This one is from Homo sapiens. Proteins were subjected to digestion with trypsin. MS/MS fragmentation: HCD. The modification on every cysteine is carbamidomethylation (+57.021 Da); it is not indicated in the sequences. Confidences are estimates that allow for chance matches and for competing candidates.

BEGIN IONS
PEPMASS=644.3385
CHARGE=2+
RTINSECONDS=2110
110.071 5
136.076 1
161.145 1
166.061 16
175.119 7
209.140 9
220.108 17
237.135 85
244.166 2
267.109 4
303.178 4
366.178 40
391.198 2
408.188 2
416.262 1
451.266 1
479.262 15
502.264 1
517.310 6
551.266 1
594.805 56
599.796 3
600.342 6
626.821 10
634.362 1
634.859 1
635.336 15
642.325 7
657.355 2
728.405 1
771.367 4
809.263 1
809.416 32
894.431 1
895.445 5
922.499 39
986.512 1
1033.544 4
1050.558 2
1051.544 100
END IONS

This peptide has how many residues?
Number of residues: 10.

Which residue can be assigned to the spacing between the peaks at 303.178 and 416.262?
Gap: 113.084 | Match: leucine or isoleucine (L/I) | Residue mass: 113.084

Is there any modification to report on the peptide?
Yes, list deamidation on Q3.

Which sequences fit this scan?
VHQ[Deamidated]LYETIQR (confidence 99%)

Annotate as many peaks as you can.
{"175.119": "y1", "303.178": "y2", "416.262": "y3", "517.310": "y4", "809.416": "y6", "922.499": "y7", "1051.544": "y8", "594.805": "y9++", "237.135": "b2", "366.178": "b3", "479.262": "b4", "642.325": "b5", "771.367": "b6", "209.140": "a2", "451.266": "a4", "635.336": "p-H2O++", "267.109": "internal HQ[Deamidated]", "110.071": "H immonium", "136.076": "Y immonium"}

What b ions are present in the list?
b2, b3, b4, b5 and b6.